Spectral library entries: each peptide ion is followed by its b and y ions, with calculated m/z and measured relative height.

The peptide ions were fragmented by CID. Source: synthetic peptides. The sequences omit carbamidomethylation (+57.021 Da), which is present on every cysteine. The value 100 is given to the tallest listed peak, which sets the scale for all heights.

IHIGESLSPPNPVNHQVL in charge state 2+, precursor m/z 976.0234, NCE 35
- mz=359.229; h=1; label=y_3+
- mz=364.234; h=7; label=b_3+
- mz=421.256; h=1; label=b_4+
- mz=496.288; h=3; label=y_4+
- mz=509.277; h=1; label=y_9++
- mz=516.280; h=1; label=b_10++
- mz=550.298; h=6; label=b_5+
- mz=557.804; h=1; label=y_10++
- mz=573.301; h=1; label=b_11++
- mz=601.320; h=1; label=y_11++
- mz=610.331; h=4; label=y_5+
- mz=637.330; h=5; label=b_6+
- mz=671.362; h=1; label=b_13++
- mz=701.378; h=1; label=y_13++
- mz=709.399; h=1; label=y_6+
- mz=728.383; h=1; label=b_14++
- mz=750.414; h=16; label=b_7+
- mz=765.899; h=1; label=y_14++
- mz=794.410; h=1; label=y_15++
- mz=796.913; h=4; label=b_15++
- mz=806.452; h=17; label=y_7+
- mz=837.446; h=67; label=b_8+
- mz=850.952; h=16; label=y_16++
- mz=910.476; h=90; label=b_17++
- mz=920.495; h=3; label=y_8+
- mz=934.499; h=2; label=b_9+
- mz=1017.548; h=4; label=y_9+
- mz=1031.552; h=1; label=b_10+
- mz=1114.600; h=100; label=y_10+
- mz=1145.595; h=16; label=b_11+
- mz=1201.632; h=24; label=y_11+
- mz=1242.648; h=1; label=b_12+
- mz=1314.716; h=5; label=y_12+
- mz=1341.716; h=9; label=b_13+
- mz=1401.749; h=10; label=y_13+
- mz=1455.759; h=5; label=b_14+
- mz=1530.791; h=2; label=y_14+
- mz=1587.812; h=13; label=y_15+
- mz=1592.818; h=2; label=b_15+
- mz=1700.897; h=8; label=y_16+
- mz=1819.945; h=1; label=b_17+

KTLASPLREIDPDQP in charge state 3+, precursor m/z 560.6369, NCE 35
- mz=172.121; h=1; label=b_3++
- mz=230.150; h=1; label=b_2+
- mz=244.129; h=2; label=y_2+
- mz=251.155; h=1; label=b_5++
- mz=343.234; h=1; label=b_3+
- mz=356.224; h=1; label=b_7++
- mz=359.156; h=1; label=y_3+
- mz=414.271; h=2; label=b_4+
- mz=434.274; h=1; label=b_8++
- mz=456.209; h=4; label=y_4+
- mz=485.235; h=6; label=y_8++
- mz=501.303; h=4; label=b_5+
- mz=555.338; h=1; label=b_10++
- mz=571.236; h=1; label=y_5+
- mz=590.304; h=1; label=y_10++
- mz=598.356; h=1; label=b_6+
- mz=612.851; h=8; label=b_11++
- mz=661.377; h=3; label=b_12++
- mz=669.338; h=1; label=y_12++
- mz=684.320; h=2; label=y_6+
- mz=711.440; h=2; label=b_7+
- mz=718.891; h=11; label=b_13++
- mz=776.404; h=5; label=y_14++
- mz=782.920; h=100; label=b_14++
- mz=813.362; h=1; label=y_7+
- mz=867.541; h=1; label=b_8+
- mz=969.464; h=1; label=y_8+
- mz=996.584; h=1; label=b_9+
- mz=1082.548; h=1; label=y_9+
- mz=1109.668; h=1; label=b_10+
- mz=1179.600; h=1; label=y_10+
- mz=1224.695; h=1; label=b_11+
- mz=1266.632; h=1; label=y_11+

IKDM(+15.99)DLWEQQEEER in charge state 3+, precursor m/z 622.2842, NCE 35
- mz=175.119; h=1; label=y_1+
- mz=179.110; h=1; label=b_3++
- mz=217.106; h=1; label=y_3++
- mz=242.186; h=9; label=b_2+
- mz=281.627; h=1; label=y_4++
- mz=304.162; h=24; label=y_2+
- mz=310.141; h=2; label=b_5++
- mz=345.656; h=9; label=y_5++
- mz=357.213; h=2; label=b_3+
- mz=366.683; h=3; label=b_6++
- mz=409.686; h=23; label=y_6++
- mz=433.204; h=51; label=y_3+
- mz=459.723; h=44; label=b_7++
- mz=474.207; h=21; label=y_7++
- mz=504.249; h=10; label=b_4+
- mz=524.244; h=50; label=b_8++
- mz=562.247; h=96; label=y_4+
- mz=567.247; h=46; label=y_8++
- mz=588.274; h=74; label=b_9++
- mz=652.303; h=50; label=b_10++
- mz=681.302; h=3; label=y_10++
- mz=690.305; h=100; label=y_5+
- mz=716.824; h=29; label=b_11++
- mz=732.360; h=78; label=b_6+
- mz=754.820; h=4; label=y_11++
- mz=781.346; h=18; label=b_12++
- mz=812.333; h=17; label=y_12++
- mz=818.364; h=70; label=y_6+
- mz=845.867; h=11; label=b_13++
- mz=876.381; h=6; label=y_13++
- mz=918.439; h=72; label=b_7+
- mz=947.406; h=48; label=y_7+
- mz=1047.482; h=48; label=b_8+
- mz=1133.486; h=4; label=y_8+
- mz=1175.540; h=16; label=b_9+
- mz=1303.599; h=1; label=b_10+
- mz=1432.641; h=1; label=b_11+

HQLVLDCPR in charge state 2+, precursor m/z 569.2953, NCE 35
- mz=175.119; h=1; label=y_1+
- mz=266.125; h=26; label=b_2+
- mz=272.172; h=4; label=y_2+
- mz=274.118; h=1; label=y_4++
- mz=296.184; h=1; label=b_5++
- mz=330.660; h=1; label=y_5++
- mz=379.209; h=9; label=b_3+
- mz=380.195; h=3; label=y_6++
- mz=432.202; h=46; label=y_3+
- mz=436.737; h=1; label=y_7++
- mz=478.277; h=16; label=b_4+
- mz=482.239; h=1; label=b_8++
- mz=500.766; h=11; label=y_8++
- mz=547.229; h=25; label=y_4+
- mz=591.361; h=6; label=b_5+
- mz=660.313; h=31; label=y_5+
- mz=706.388; h=36; label=b_6+
- mz=759.382; h=39; label=y_6+
- mz=866.419; h=3; label=b_7+
- mz=872.466; h=100; label=y_7+
- mz=963.472; h=1; label=b_8+
- mz=1000.524; h=21; label=y_8+

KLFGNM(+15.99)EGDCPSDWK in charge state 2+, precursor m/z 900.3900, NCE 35
- mz=333.192; h=55; label=y_2+
- mz=389.255; h=4; label=b_3+
- mz=446.276; h=2; label=b_4+
- mz=447.213; h=1; label=b_8++
- mz=448.219; h=4; label=y_3+
- mz=454.184; h=1; label=y_7++
- mz=535.251; h=4; label=y_4+
- mz=560.319; h=2; label=b_5+
- mz=620.734; h=1; label=y_10++
- mz=632.304; h=38; label=y_5+
- mz=633.268; h=9; label=b_11++
- mz=676.784; h=1; label=b_12++
- mz=677.756; h=2; label=y_11++
- mz=706.266; h=4; label=y_12++
- mz=707.354; h=3; label=b_6+
- mz=734.298; h=4; label=b_13++
- mz=779.800; h=24; label=y_13++
- mz=792.334; h=91; label=y_6+
- mz=827.337; h=11; label=b_14++
- mz=836.343; h=46; label=y_14++
- mz=836.397; h=46; label=b_7+
- mz=893.419; h=1; label=b_8+
- mz=907.361; h=4; label=y_7+
- mz=964.383; h=25; label=y_8+
- mz=1008.445; h=90; label=b_9+
- mz=1093.426; h=12; label=y_9+
- mz=1168.476; h=26; label=b_10+
- mz=1240.461; h=6; label=y_10+
- mz=1265.529; h=1; label=b_11+
- mz=1352.561; h=3; label=b_12+
- mz=1354.504; h=4; label=y_11+
- mz=1411.525; h=12; label=y_12+
- mz=1467.588; h=100; label=b_13+
- mz=1558.594; h=11; label=y_13+
- mz=1653.667; h=8; label=b_14+
- mz=1671.678; h=4; label=y_14+

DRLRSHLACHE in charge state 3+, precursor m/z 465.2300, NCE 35
- mz=143.063; h=1; label=y_2++
- mz=148.060; h=7; label=y_1+
- mz=193.113; h=1; label=b_3++
- mz=223.079; h=1; label=y_3++
- mz=271.164; h=2; label=b_4++
- mz=272.135; h=1; label=b_2+
- mz=285.119; h=5; label=y_2+
- mz=314.680; h=2; label=b_5++
- mz=315.139; h=2; label=y_5++
- mz=383.209; h=5; label=b_6++
- mz=385.219; h=1; label=b_3+
- mz=427.185; h=100; label=y_7++
- mz=439.751; h=8; label=b_7++
- mz=445.150; h=14; label=y_3+
- mz=475.270; h=8; label=b_8++
- mz=505.235; h=2; label=y_8++
- mz=516.187; h=5; label=y_4+
- mz=541.320; h=11; label=b_4+
- mz=555.285; h=48; label=b_9++
- mz=561.777; h=4; label=y_9++
- mz=623.815; h=62; label=b_10++
- mz=629.271; h=3; label=y_5+
- mz=639.828; h=4; label=y_10++
- mz=765.411; h=1; label=b_6+
- mz=766.330; h=1; label=y_6+
- mz=853.362; h=1; label=y_7+
- mz=878.495; h=1; label=b_7+
- mz=949.533; h=1; label=b_8+
- mz=1109.563; h=1; label=b_9+

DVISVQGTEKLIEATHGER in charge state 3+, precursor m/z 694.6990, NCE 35
- mz=215.103; h=4; label=b_2+
- mz=249.625; h=1; label=y_4++
- mz=300.148; h=1; label=y_5++
- mz=304.162; h=1; label=y_2+
- mz=328.187; h=4; label=b_3+
- mz=335.667; h=1; label=y_6++
- mz=361.183; h=4; label=y_3+
- mz=400.188; h=2; label=y_7++
- mz=415.219; h=3; label=b_4+
- mz=456.730; h=2; label=y_8++
- mz=498.242; h=8; label=y_4+
- mz=513.272; h=1; label=y_9++
- mz=514.287; h=2; label=b_5+
- mz=529.280; h=4; label=b_10++
- mz=577.320; h=5; label=y_10++
- mz=585.822; h=17; label=b_11++
- mz=599.290; h=8; label=y_5+
- mz=642.346; h=5; label=b_6+
- mz=642.364; h=5; label=b_12++
- mz=670.327; h=10; label=y_6+
- mz=699.367; h=1; label=b_7+
- mz=706.885; h=2; label=b_13++
- mz=720.876; h=28; label=y_13++
- mz=742.404; h=1; label=b_14++
- mz=784.905; h=33; label=y_14++
- mz=792.928; h=2; label=b_15++
- mz=799.369; h=21; label=y_7+
- mz=800.415; h=6; label=b_8+
- mz=834.439; h=24; label=y_15++
- mz=861.457; h=4; label=b_16++
- mz=877.955; h=100; label=y_16++
- mz=889.968; h=1; label=b_17++
- mz=912.453; h=7; label=y_8+
- mz=929.457; h=2; label=b_9+
- mz=934.497; h=53; label=y_17++
- mz=954.489; h=5; label=b_18++
- mz=984.031; h=1; label=y_18++
- mz=1025.537; h=3; label=y_9+
- mz=1057.552; h=2; label=b_10+
- mz=1153.632; h=1; label=y_10+
- mz=1170.636; h=4; label=b_11+
- mz=1282.675; h=1; label=y_11+
- mz=1283.721; h=1; label=b_12+
- mz=1383.723; h=1; label=y_12+
- mz=1412.763; h=1; label=b_13+
- mz=1440.744; h=1; label=y_13+
- mz=1483.800; h=1; label=b_14+
- mz=1568.803; h=1; label=y_14+
- mz=1584.848; h=1; label=b_15+
- mz=1721.907; h=1; label=b_16+

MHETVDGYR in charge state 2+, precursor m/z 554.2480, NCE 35
- mz=175.119; h=1; label=y_1+
- mz=269.107; h=67; label=b_2+
- mz=305.153; h=1; label=y_5++
- mz=338.182; h=1; label=y_2+
- mz=355.677; h=2; label=y_6++
- mz=357.150; h=1; label=b_6++
- mz=395.204; h=31; label=y_3+
- mz=398.149; h=14; label=b_3+
- mz=420.198; h=1; label=y_7++
- mz=467.192; h=10; label=b_8++
- mz=488.728; h=32; label=y_8++
- mz=499.197; h=5; label=b_4+
- mz=510.231; h=22; label=y_4+
- mz=598.265; h=7; label=b_5+
- mz=609.299; h=6; label=y_5+
- mz=710.347; h=100; label=y_6+
- mz=713.292; h=11; label=b_6+
- mz=770.314; h=2; label=b_7+
- mz=839.389; h=65; label=y_7+
- mz=933.377; h=4; label=b_8+
- mz=976.448; h=4; label=y_8+

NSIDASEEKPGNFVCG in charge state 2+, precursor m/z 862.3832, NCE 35
- mz=315.166; h=4; label=b_3+
- mz=335.138; h=6; label=y_3+
- mz=430.193; h=4; label=b_4+
- mz=439.713; h=1; label=y_8++
- mz=482.207; h=5; label=y_4+
- mz=501.230; h=5; label=b_5+
- mz=504.234; h=1; label=y_9++
- mz=536.251; h=1; label=b_10++
- mz=564.762; h=1; label=b_11++
- mz=588.262; h=6; label=b_6+
- mz=596.250; h=3; label=y_5+
- mz=612.272; h=1; label=y_11++
- mz=653.271; h=2; label=y_6+
- mz=695.318; h=7; label=b_13++
- mz=705.304; h=2; label=y_13++
- mz=717.305; h=10; label=b_7+
- mz=744.852; h=15; label=b_14++
- mz=750.324; h=100; label=y_7+
- mz=761.846; h=20; label=y_14++
- mz=805.362; h=3; label=y_15++
- mz=824.867; h=22; label=b_15++
- mz=846.348; h=31; label=b_8+
- mz=878.419; h=40; label=y_8+
- mz=974.443; h=58; label=b_9+
- mz=1007.461; h=34; label=y_9+
- mz=1071.495; h=1; label=b_10+
- mz=1128.517; h=2; label=b_11+
- mz=1136.504; h=24; label=y_10+
- mz=1223.536; h=34; label=y_11+
- mz=1242.560; h=14; label=b_12+
- mz=1294.573; h=17; label=y_12+
- mz=1389.628; h=17; label=b_13+
- mz=1409.600; h=30; label=y_13+
- mz=1488.697; h=72; label=b_14+
- mz=1522.684; h=1; label=y_14+

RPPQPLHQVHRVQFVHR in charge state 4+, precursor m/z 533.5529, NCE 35
- mz=175.119; h=6; label=y_1+
- mz=176.111; h=1; label=b_3++
- mz=206.127; h=1; label=y_3++
- mz=229.463; h=2; label=y_5+++
- mz=240.140; h=3; label=b_4++
- mz=254.161; h=4; label=b_2+
- mz=262.485; h=5; label=y_6+++
- mz=276.161; h=2; label=b_7+++
- mz=288.666; h=7; label=b_5++
- mz=312.178; h=2; label=y_2+
- mz=345.208; h=4; label=b_6++
- mz=351.214; h=3; label=b_3+
- mz=360.205; h=5; label=y_8+++
- mz=393.224; h=6; label=y_6++
- mz=393.228; h=6; label=y_9+++
- mz=397.556; h=2; label=b_10+++
- mz=411.246; h=1; label=y_3+
- mz=413.738; h=18; label=b_7++
- mz=449.590; h=8; label=b_11+++
- mz=471.275; h=10; label=y_7++
- mz=477.767; h=20; label=b_8++
- mz=479.272; h=36; label=b_4+
- mz=481.601; h=36; label=y_11+++
- mz=519.295; h=19; label=y_12+++
- mz=525.299; h=100; label=b_13+++
- mz=527.301; h=59; label=b_9++
- mz=539.805; h=10; label=y_8++
- mz=551.646; h=9; label=y_13+++
- mz=558.315; h=4; label=y_4+
- mz=574.322; h=11; label=b_14+++
- mz=576.325; h=3; label=b_5+
- mz=589.339; h=38; label=y_9++
- mz=594.333; h=5; label=y_14+++
- mz=595.831; h=5; label=b_10++
- mz=607.345; h=4; label=b_15+++
- mz=653.368; h=85; label=y_10++
- mz=659.034; h=32; label=y_16+++
- mz=686.373; h=19; label=y_5+
- mz=689.409; h=21; label=b_6+
- mz=721.897; h=48; label=y_11++
- mz=778.439; h=3; label=y_12++
- mz=785.442; h=10; label=y_6+
- mz=787.445; h=3; label=b_13++
- mz=826.468; h=12; label=b_7+
- mz=826.966; h=12; label=y_13++
- mz=860.979; h=2; label=b_14++
- mz=910.513; h=12; label=b_15++
- mz=939.522; h=2; label=y_15++
- mz=941.543; h=1; label=y_7+
- mz=954.527; h=1; label=b_8+
- mz=988.048; h=1; label=y_16++
- mz=1053.595; h=1; label=b_9+
- mz=1078.602; h=1; label=y_8+
- mz=1177.670; h=1; label=y_9+
- mz=1190.654; h=1; label=b_10+

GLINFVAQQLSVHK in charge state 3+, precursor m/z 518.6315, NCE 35
- mz=147.113; h=1; label=y_1+
- mz=171.113; h=3; label=b_2+
- mz=235.640; h=1; label=y_4++
- mz=284.172; h=3; label=y_2+
- mz=284.197; h=3; label=b_3+
- mz=292.182; h=1; label=y_5++
- mz=356.211; h=1; label=y_6++
- mz=383.240; h=1; label=y_3+
- mz=398.240; h=1; label=b_4+
- mz=420.240; h=1; label=y_7++
- mz=455.759; h=3; label=y_8++
- mz=470.272; h=1; label=y_4+
- mz=505.293; h=8; label=y_9++
- mz=545.308; h=1; label=b_5+
- mz=583.356; h=1; label=y_5+
- mz=635.849; h=33; label=y_11++
- mz=644.377; h=1; label=b_6+
- mz=692.391; h=100; label=y_12++
- mz=704.391; h=1; label=b_13++
- mz=711.415; h=1; label=y_6+
- mz=715.414; h=1; label=b_7+
- mz=748.933; h=1; label=y_13++
- mz=839.473; h=1; label=y_7+
- mz=843.472; h=1; label=b_8+
- mz=910.510; h=1; label=y_8+
- mz=971.531; h=1; label=b_9+
- mz=1009.579; h=1; label=y_9+
- mz=1084.615; h=1; label=b_10+
- mz=1156.647; h=1; label=y_10+
- mz=1171.647; h=1; label=b_11+
- mz=1270.690; h=1; label=y_11+
- mz=1270.715; h=1; label=b_12+

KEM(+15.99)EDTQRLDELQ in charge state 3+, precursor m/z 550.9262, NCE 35
- mz=258.145; h=1; label=b_2+
- mz=260.160; h=2; label=y_2+
- mz=325.129; h=1; label=b_5++
- mz=375.652; h=1; label=b_6++
- mz=387.211; h=1; label=y_6++
- mz=389.203; h=1; label=y_3+
- mz=405.180; h=1; label=b_3+
- mz=439.682; h=1; label=b_7++
- mz=451.241; h=1; label=y_7++
- mz=501.764; h=1; label=y_8++
- mz=504.230; h=1; label=y_4+
- mz=517.732; h=2; label=b_8++
- mz=534.223; h=1; label=b_4+
- mz=559.278; h=1; label=y_9++
- mz=574.274; h=2; label=b_9++
- mz=617.314; h=1; label=y_5+
- mz=623.799; h=1; label=y_10++
- mz=631.788; h=2; label=b_10++
- mz=649.250; h=1; label=b_5+
- mz=696.309; h=21; label=b_11++
- mz=697.317; h=3; label=y_11++
- mz=750.297; h=1; label=b_6+
- mz=752.851; h=100; label=b_12++
- mz=761.838; h=1; label=y_12++
- mz=773.415; h=1; label=y_6+
- mz=878.356; h=1; label=b_7+
- mz=901.474; h=1; label=y_7+
- mz=1002.521; h=1; label=y_8+
- mz=1391.611; h=1; label=b_11+

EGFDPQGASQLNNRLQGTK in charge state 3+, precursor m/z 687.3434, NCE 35
- mz=217.124; h=1; label=y_4++
- mz=248.160; h=1; label=y_2+
- mz=305.182; h=2; label=y_3+
- mz=334.140; h=1; label=b_3+
- mz=351.716; h=1; label=y_6++
- mz=408.738; h=1; label=y_7++
- mz=433.241; h=1; label=y_4+
- mz=449.167; h=3; label=b_4+
- mz=465.759; h=4; label=y_8++
- mz=522.301; h=4; label=y_9++
- mz=546.219; h=2; label=b_5+
- mz=546.325; h=2; label=y_5+
- mz=586.331; h=5; label=y_10++
- mz=629.847; h=43; label=y_11++
- mz=665.365; h=9; label=y_12++
- mz=674.278; h=1; label=b_6+
- mz=693.876; h=17; label=y_13++
- mz=702.426; h=1; label=y_6+
- mz=731.299; h=1; label=b_7+
- mz=757.853; h=6; label=b_14++
- mz=757.905; h=6; label=y_14++
- mz=802.337; h=1; label=b_8+
- mz=806.432; h=100; label=y_15++
- mz=814.395; h=1; label=b_15++
- mz=816.469; h=1; label=y_7+
- mz=863.945; h=15; label=y_16++
- mz=930.512; h=1; label=y_8+
- mz=937.479; h=4; label=y_17++
- mz=957.459; h=1; label=b_18++
- mz=965.990; h=1; label=y_18++
- mz=1043.596; h=1; label=y_9+
- mz=1171.654; h=1; label=y_10+
- mz=1258.686; h=1; label=y_11+

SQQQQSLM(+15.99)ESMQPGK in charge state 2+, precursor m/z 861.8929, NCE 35
- mz=301.187; h=73; label=y_3+
- mz=344.156; h=3; label=b_3+
- mz=388.684; h=1; label=y_7++
- mz=429.246; h=9; label=y_4+
- mz=462.202; h=1; label=y_8++
- mz=472.215; h=5; label=b_4+
- mz=560.286; h=7; label=y_5+
- mz=562.260; h=1; label=y_10++
- mz=600.274; h=11; label=b_5+
- mz=626.289; h=1; label=y_11++
- mz=647.318; h=15; label=y_6+
- mz=687.306; h=4; label=b_6+
- mz=690.318; h=3; label=y_12++
- mz=754.348; h=30; label=y_13++
- mz=776.361; h=14; label=y_7+
- mz=800.390; h=11; label=b_7+
- mz=818.377; h=5; label=y_14++
- mz=923.396; h=20; label=y_8+
- mz=947.425; h=7; label=b_8+
- mz=1036.480; h=9; label=y_9+
- mz=1076.468; h=9; label=b_9+
- mz=1123.512; h=32; label=y_10+
- mz=1163.500; h=5; label=b_10+
- mz=1251.571; h=13; label=y_11+
- mz=1294.540; h=14; label=b_11+
- mz=1379.629; h=8; label=y_12+
- mz=1422.599; h=100; label=b_12+
- mz=1507.688; h=1; label=y_13+
- mz=1519.652; h=1; label=b_13+
- mz=1576.673; h=2; label=b_14+